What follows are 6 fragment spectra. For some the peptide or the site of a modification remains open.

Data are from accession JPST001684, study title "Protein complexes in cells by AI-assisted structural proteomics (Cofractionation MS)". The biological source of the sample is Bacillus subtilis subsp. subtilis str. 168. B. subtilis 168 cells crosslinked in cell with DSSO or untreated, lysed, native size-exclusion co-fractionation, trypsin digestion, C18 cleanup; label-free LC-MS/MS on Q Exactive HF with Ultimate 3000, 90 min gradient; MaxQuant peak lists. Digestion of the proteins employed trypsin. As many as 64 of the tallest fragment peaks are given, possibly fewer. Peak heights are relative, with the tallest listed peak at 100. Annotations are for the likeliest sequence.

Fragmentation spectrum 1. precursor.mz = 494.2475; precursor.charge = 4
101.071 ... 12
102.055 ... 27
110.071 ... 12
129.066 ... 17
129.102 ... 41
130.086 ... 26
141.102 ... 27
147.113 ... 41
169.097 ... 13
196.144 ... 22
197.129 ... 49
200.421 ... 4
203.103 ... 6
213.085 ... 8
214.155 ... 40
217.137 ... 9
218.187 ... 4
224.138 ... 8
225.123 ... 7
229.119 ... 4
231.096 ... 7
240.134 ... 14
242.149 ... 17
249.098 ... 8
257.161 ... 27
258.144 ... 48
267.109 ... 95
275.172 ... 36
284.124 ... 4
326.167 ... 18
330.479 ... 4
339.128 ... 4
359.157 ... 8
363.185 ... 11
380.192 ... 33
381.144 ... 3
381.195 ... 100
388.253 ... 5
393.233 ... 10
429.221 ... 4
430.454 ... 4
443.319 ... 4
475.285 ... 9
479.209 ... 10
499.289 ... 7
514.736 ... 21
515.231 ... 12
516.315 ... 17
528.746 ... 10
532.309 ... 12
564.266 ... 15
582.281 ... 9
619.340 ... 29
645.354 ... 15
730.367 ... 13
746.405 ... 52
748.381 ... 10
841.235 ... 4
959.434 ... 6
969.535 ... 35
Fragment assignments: [(101.071, "Imm-Q"), (102.055, "Imm-E"), (110.071, "Imm-H"), (129.102, "y1-H2O"), (130.086, "y1-NH3"), (141.102, "a2"), (147.113, "y1"), (169.097, "b2"), (257.161, "y2-H2O"), (258.144, "y2-NH3"), (275.172, "y2"), (284.124, "b3"), (475.285, "y4"), (514.736, "b10++"), (532.309, "y5"), (564.266, "b11++"), (619.340, "y6"), (730.367, "y7-H2O"), (748.381, "y7")]
First choice: APN[Deamidated]GQHVHEGVVESGTVQK
Match probability: 95%
Chemical formula: C83H132N26O30 | Bonds covered: 10 of 18

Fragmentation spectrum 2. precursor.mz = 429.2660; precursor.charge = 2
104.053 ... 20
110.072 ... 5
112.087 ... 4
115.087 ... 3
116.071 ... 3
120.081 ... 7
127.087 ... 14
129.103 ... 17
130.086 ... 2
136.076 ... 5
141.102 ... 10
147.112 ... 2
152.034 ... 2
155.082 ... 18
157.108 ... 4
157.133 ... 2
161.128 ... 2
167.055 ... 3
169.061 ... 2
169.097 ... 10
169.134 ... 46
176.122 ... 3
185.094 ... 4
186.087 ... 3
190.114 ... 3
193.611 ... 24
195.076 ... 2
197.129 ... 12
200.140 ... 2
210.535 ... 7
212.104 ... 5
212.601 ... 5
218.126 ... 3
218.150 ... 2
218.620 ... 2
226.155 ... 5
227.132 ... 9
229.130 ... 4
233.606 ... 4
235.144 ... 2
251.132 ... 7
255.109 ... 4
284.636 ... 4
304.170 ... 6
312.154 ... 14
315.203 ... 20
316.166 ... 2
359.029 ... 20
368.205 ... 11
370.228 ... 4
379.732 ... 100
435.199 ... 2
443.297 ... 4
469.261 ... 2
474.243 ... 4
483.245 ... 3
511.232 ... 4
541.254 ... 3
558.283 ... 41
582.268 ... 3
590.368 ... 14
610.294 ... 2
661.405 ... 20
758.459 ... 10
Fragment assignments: none
First choice: no peptide assigned

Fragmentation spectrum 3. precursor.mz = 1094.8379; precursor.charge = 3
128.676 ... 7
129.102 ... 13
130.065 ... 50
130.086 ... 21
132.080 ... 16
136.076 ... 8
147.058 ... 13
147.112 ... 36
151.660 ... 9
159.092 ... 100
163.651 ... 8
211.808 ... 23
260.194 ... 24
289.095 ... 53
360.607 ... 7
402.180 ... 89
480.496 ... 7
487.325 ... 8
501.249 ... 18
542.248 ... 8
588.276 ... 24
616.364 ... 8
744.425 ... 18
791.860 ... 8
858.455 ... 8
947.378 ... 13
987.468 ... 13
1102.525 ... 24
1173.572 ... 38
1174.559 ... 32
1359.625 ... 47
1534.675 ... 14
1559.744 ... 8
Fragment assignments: [(129.102, "y1-H2O"), (130.086, "y1-NH3"), (147.058, "a1"), (147.112, "y1"), (159.092, "Imm-W"), (260.194, "y2"), (289.095, "b2"), (402.180, "b3"), (487.325, "y4"), (501.249, "b4"), (588.276, "b5"), (616.364, "y5"), (744.425, "y7"), (858.455, "y8"), (1102.525, "y10"), (1173.572, "y11"), (1534.675, "b14"), (1559.744, "y14")]
First choice: C[+71.0371]NIVSPGSTETDMQWSLWADENGAEQVIK as its M+3 isotope
Match probability: 90%

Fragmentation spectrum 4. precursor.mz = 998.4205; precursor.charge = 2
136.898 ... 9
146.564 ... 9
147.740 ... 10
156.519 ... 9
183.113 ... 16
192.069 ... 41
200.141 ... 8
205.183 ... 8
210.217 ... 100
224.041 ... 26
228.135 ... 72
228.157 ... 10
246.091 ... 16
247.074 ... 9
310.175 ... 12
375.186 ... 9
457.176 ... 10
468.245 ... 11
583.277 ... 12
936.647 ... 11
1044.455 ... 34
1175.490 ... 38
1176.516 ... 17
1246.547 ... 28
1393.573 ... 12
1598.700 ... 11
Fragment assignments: [(200.141, "a2"), (228.135, "b2"), (246.091, "int. NM"), (247.074, "int. MD"), (310.175, "y2"), (457.176, "b4-NH3"), (468.245, "y4"), (583.277, "y5"), (1044.455, "y10"), (1175.490, "y11"), (1246.547, "y12"), (1393.573, "y13")]
First choice: LNMDEFAMGSSTEN[Deamidated]SAYK
Match probability: 90%
Chemical formula: C83H126N20O33S2 | Bonds covered: 8 of 17

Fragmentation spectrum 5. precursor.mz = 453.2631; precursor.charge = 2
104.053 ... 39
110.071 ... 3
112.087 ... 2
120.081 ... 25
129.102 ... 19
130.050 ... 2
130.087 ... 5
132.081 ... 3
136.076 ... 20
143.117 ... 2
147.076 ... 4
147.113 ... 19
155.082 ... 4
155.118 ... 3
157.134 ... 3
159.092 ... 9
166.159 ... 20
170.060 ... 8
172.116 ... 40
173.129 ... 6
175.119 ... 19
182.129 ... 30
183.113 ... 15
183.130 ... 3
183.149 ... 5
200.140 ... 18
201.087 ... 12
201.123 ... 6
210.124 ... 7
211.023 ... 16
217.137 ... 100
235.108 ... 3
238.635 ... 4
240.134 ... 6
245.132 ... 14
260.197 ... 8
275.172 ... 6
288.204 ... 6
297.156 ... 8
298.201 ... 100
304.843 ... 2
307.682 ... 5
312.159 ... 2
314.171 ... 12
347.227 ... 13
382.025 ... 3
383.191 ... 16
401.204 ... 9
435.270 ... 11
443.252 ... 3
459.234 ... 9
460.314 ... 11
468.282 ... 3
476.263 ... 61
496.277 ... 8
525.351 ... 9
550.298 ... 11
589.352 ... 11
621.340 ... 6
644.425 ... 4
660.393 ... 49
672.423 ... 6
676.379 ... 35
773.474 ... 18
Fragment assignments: [(104.053, "Imm-M"), (129.102, "y1-H2O"), (130.087, "y1-NH3"), (147.113, "y1"), (217.137, "a2"), (245.132, "b2"), (260.197, "y2"), (314.171, "int. LAE"), (347.227, "y3"), (401.204, "int. AELS"), (443.252, "int. ELSI"), (460.314, "y4"), (589.352, "y5"), (660.393, "y6"), (773.474, "y7")]
First choice: MLAELSIK as its M+1 isotope
Match probability: 99%
Chemical formula: C40H73N9O12S | Bonds covered: 7 of 7

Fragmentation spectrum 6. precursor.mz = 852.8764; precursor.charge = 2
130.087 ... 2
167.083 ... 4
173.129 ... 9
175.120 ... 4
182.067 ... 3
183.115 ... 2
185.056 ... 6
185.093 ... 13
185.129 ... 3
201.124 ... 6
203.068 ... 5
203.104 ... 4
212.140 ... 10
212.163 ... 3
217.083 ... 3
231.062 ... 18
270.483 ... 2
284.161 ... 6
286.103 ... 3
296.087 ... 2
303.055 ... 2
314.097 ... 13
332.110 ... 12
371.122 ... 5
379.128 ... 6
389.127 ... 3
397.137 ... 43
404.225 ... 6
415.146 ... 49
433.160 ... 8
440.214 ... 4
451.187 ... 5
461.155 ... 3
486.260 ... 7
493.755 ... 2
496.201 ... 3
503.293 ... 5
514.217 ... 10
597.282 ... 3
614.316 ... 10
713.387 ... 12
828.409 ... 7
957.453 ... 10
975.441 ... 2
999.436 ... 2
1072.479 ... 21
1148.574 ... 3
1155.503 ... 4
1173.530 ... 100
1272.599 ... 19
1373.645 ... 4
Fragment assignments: [(130.087, "y1-NH3"), (173.129, "int. TV-CO"), (183.115, "int. TV-H2O"), (185.093, "int. TT-H2O"), (201.124, "int. TV"), (203.068, "a2"), (203.104, "int. TT"), (217.083, "int. DT"), (231.062, "b2"), (314.097, "b3-H2O"), (332.110, "b3"), (415.146, "b4-H2O"), (433.160, "b4"), (461.155, "int. TDED"), (486.260, "y4"), (514.217, "b5-H2O"), (597.282, "y5-NH3"), (614.316, "y5"), (713.387, "y6"), (828.409, "y7"), (957.453, "y8"), (1072.479, "y9"), (1173.530, "y10"), (1272.599, "y11"), (1373.645, "y12")]
First choice: DDTTVTDEDVQN[Ammonia-loss]ELK
Match probability: 55%
Runners-up: DDTTVTDEDVQ[Ammonia-loss]NELK - 15%
The doubt is over which residue is modified.